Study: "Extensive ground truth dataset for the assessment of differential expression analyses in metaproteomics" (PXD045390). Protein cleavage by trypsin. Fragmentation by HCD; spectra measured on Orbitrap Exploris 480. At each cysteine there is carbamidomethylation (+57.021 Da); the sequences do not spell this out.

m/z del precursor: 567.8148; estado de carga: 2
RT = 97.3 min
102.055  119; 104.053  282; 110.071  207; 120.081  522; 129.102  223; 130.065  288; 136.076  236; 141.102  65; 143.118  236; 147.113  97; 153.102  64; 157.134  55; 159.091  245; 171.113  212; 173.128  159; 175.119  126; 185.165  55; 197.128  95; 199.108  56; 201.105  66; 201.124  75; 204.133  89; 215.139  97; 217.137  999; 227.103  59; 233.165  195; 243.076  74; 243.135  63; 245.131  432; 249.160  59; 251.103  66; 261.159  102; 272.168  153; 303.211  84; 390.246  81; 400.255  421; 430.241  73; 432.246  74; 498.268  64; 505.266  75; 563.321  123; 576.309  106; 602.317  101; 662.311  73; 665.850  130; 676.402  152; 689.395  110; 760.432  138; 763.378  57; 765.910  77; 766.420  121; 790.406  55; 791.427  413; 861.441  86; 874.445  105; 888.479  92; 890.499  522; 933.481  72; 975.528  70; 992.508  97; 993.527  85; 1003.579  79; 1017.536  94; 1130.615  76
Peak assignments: 217.137 is a2, 890.499 is y8, 245.131 is b2, 400.255 is y4, 791.427 is y7, 104.053 is imm. M, 136.076 is imm. Y, 129.102 is y1-18, 676.402 is y6, 563.321 is y5, 147.113 is y1, 204.133 is y2, 1003.579 is y9
Putative IDs:
- MLVDLYPVGK (0.99)
Modifications: none
Precursor mass error: -0.4 ppm
Matched intensity: 42%
Backbone bonds with an ion: 8 of 9
Observed mass: 1133.615 Da
Another precursor seems to contribute: VASIAELEQALADSRK, 3+, precursor 567.64. Ions: 171.113 is b2, 303.211 is y2, 390.246 is y3, 576.309 is y5, 689.395 is y6, 760.432 is y7, 1017.536 is y9, 1130.615 is y10